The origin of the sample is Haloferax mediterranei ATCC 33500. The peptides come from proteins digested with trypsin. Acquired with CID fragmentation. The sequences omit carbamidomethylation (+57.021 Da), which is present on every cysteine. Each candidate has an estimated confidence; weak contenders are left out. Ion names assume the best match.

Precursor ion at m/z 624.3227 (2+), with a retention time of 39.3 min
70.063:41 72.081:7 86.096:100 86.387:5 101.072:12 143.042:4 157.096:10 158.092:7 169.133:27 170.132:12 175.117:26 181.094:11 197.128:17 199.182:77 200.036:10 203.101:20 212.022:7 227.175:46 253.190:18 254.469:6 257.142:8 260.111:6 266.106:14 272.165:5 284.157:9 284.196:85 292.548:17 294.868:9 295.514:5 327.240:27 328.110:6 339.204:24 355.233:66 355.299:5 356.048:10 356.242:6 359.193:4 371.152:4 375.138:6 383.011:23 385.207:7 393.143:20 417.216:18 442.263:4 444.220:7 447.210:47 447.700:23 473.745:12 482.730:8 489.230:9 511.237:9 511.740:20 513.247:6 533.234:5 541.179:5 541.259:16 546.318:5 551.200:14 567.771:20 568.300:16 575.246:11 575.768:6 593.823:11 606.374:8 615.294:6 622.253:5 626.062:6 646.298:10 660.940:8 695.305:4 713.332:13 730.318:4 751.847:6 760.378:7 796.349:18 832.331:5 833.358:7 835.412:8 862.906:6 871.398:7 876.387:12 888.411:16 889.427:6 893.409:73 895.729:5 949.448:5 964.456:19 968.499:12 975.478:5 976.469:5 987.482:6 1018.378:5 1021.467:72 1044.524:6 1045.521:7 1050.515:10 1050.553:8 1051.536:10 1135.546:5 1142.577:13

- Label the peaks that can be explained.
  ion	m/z
y1	175.117
y4	417.216
y6	695.305
y7	796.349
y8	893.409
y8++	447.210
y9	964.456
y9++	482.730
y10	1021.467
y10++	511.237
y11++	567.771
b2	227.175
b3	284.196
b4	355.233
y1-NH3	158.092
y8-NH3	876.387
a2	199.182
a4	327.240
int(IGAP)	339.204
immonium P	70.063
immonium L/I	86.096

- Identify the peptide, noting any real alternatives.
  IIGAPTDYGANR (near certain)

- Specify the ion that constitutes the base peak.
  The signal at m/z 86.096 corresponds to immonium L/I, namely the immonium ion of leucine or isoleucine.

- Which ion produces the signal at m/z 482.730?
  The ion y9++ gives the peak at m/z 482.730; it corresponds to the last 9 residues (APTDYGANR), charge 2+.

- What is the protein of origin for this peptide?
  Arginase (speB, I3R530), residues 7 to 18.